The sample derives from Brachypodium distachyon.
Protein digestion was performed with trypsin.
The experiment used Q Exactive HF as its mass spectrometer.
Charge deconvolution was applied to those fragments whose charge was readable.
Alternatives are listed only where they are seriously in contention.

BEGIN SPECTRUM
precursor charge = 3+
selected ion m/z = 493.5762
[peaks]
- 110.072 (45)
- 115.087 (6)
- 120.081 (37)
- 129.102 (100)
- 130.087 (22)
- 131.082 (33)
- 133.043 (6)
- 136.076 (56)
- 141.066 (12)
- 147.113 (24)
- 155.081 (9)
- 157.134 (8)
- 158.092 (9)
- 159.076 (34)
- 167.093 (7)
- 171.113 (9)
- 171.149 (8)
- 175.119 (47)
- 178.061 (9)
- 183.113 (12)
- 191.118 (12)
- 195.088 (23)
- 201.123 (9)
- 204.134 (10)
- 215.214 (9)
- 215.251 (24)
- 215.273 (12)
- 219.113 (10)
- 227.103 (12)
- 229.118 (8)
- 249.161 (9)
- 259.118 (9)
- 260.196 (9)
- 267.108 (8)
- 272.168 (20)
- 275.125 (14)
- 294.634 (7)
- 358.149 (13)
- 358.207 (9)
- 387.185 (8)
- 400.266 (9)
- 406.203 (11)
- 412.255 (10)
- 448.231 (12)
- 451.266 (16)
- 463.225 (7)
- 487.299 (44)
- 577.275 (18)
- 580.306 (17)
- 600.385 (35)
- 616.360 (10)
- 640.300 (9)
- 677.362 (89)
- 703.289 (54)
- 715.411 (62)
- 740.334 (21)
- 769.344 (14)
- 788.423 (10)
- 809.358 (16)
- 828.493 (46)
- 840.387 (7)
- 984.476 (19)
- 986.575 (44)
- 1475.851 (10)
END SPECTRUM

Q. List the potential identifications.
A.
- HHNQADVPEIYR 0.99

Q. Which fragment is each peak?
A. 110.072 imm H | 136.076 imm Y | 158.092 y1-NH3 | 175.119 y1 | 195.088 b3²⁺ | 259.118 b4²⁺ | 275.125 b2 | 294.634 b5²⁺ | 451.266 y3 | 580.306 y4 | 677.362 y5 | 703.289 b6